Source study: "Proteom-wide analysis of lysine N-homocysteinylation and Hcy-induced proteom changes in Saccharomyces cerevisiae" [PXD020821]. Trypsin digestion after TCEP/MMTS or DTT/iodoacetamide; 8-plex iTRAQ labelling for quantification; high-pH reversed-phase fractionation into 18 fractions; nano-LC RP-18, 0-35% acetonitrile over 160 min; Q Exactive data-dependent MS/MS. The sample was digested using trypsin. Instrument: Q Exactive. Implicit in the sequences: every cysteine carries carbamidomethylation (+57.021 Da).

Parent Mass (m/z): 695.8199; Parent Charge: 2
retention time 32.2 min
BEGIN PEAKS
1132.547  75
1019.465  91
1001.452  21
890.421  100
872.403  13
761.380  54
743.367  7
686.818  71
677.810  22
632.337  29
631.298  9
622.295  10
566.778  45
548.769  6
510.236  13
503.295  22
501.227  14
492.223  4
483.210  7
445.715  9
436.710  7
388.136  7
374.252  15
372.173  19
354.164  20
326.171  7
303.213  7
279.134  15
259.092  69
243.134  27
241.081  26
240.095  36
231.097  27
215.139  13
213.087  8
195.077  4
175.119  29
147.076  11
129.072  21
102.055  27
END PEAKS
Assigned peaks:
mz,ion
175.119,y1
303.213,y2
374.252,y3
503.295,y4
632.337,y5
761.380,y6
890.421,y7
445.715,y7^2
1019.465,y8
510.236,y8^2
1132.547,y9
566.778,y9^2
631.298,y10^2
259.092,b2
372.173,b3
743.367,y6-H2O
872.403,y7-H2O
436.710,y7-H2O^2
1001.452,y8-H2O
622.295,y10-H2O^2
241.081,b2-H2O
354.164,b3-H2O
483.210,b4-H2O
102.055,a1
231.097,a2
686.818,prec-H2O^2
215.139,internal-Q[Deamidated]L-CO
243.134,internal-Q[Deamidated]L
388.136,internal-EEE
Proposed peptide: EQ[Deamidated]LEEEEEAKR
Conf.: 99%
Also possible: n/a
Molecular formula: C56H91N15O26; Calculated mass: 1389.6260 Da; Backbone bonds with an ion: 10 of 10; Observed mass: 1389.625 Da